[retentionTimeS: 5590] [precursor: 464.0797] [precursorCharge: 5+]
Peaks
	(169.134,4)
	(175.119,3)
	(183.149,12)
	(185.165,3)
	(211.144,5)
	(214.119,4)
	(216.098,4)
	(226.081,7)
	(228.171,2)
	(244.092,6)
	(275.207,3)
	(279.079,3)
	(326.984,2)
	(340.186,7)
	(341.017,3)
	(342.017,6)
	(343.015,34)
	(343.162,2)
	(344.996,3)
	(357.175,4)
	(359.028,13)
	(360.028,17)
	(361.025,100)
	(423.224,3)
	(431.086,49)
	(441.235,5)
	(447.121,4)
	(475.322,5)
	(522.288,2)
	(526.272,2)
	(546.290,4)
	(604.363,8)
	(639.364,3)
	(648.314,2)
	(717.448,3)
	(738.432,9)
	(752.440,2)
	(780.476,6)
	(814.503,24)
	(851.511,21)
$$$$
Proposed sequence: LVIHGFLAPVVNELPIETVKK
Conf.: 90%
Modified residues: none | Molecular formula: C110H182N26O28 | Calculated mass: 2315.3617 Da | Bonds covered: 7 of 20 | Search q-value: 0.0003 | Protein: FeS assembly protein SufD (sufD, A0A0B6AN83) | Location: 404-424 | Residues whose order the peaks leave open: L1-L7, P9-L14, T18-V19
Matched peaks: 275.207: y2, 475.322: y4, 604.363: y5, 717.448: y6, 814.503: y7, 780.476: b7, 851.511: b8, 185.165: a2

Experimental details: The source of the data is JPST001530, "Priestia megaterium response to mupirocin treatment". Origin (species): Priestia megaterium NBRC 15308 = ATCC 14581. Proteomic analysis of Priestia megaterium cells on a Q Exactive mass spectrometer. Experimental condition: strain: NBRC 15308 (ATCC 14581). Protease for the digest: trypsin. Instrument = Q Exactive.